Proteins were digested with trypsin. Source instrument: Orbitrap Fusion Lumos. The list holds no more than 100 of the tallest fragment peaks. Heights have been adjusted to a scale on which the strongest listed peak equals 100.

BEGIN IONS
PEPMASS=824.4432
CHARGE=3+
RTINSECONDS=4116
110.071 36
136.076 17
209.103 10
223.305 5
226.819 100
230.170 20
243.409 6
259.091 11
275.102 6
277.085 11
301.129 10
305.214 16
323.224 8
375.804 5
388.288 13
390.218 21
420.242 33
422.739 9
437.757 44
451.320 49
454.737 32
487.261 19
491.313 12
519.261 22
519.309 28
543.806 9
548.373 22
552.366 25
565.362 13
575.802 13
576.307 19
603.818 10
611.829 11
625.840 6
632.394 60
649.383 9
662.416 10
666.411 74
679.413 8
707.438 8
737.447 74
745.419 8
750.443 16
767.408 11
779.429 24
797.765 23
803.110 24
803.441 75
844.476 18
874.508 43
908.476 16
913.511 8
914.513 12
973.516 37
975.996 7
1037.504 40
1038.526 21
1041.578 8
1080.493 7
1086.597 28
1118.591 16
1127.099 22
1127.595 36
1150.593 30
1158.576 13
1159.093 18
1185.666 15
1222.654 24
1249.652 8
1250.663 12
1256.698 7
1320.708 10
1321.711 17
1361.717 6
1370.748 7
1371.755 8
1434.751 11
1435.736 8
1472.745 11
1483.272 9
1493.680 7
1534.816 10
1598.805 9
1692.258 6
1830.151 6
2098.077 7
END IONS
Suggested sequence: [TMTpro]-DVLM[Oxidation]EEIVANYHANTK[TMTpro], probability 99%
PTMs: a TMTpro tag on the N-terminus, oxidation on M4 and a TMTpro tag on K16
Calculated monoisotopic mass: 2470.3023 Da
Precursor mass error: +2.2 ppm
Matched intensity: 55%
Bond coverage: 15 of 15
Order taken from the database: none
Peak assignments: 451.320 y1, 552.366 y2, 666.411 y3, 737.447 y4, 874.508 y5, 437.757 y5 2+, 576.307 y7 2+, 1222.654 y8, 611.829 y8 2+, 1321.711 y9, 420.242 b1, 519.309 b2, 632.394 b3, 779.429 b4, 908.476 b5, 1037.504 b6, 1150.593 b7, 1249.652 b8, 1320.708 b9, 1434.751 b10, 649.383 y3-NH3, 844.476 b5-CH4SO, 973.516 b6-CH4SO, 1086.597 b7-CH4SO, 1185.666 b8-CH4SO, 1256.698 b9-CH4SO, 1370.748 b10-CH4SO, 491.313 a2, 803.110 p-CH4SO 3+, 209.103 int(HA), 259.091 int(EE), 277.085 int(M[Oxidation]E), 301.129 int(YH), 110.071 Imm-H, 136.076 Imm-Y, 305.214 intact tag, 1250.663 b8 isotope, 1371.755 b10-CH4SO isotope
Another precursor seems to contribute: [TMTpro]-FVQAYQSDEVYEAANK[TMTpro], charge 3, m/z 824.09; its peaks: 565.362 y2, 679.413 b3, 707.438 y4, 750.443 b4, 913.511 b5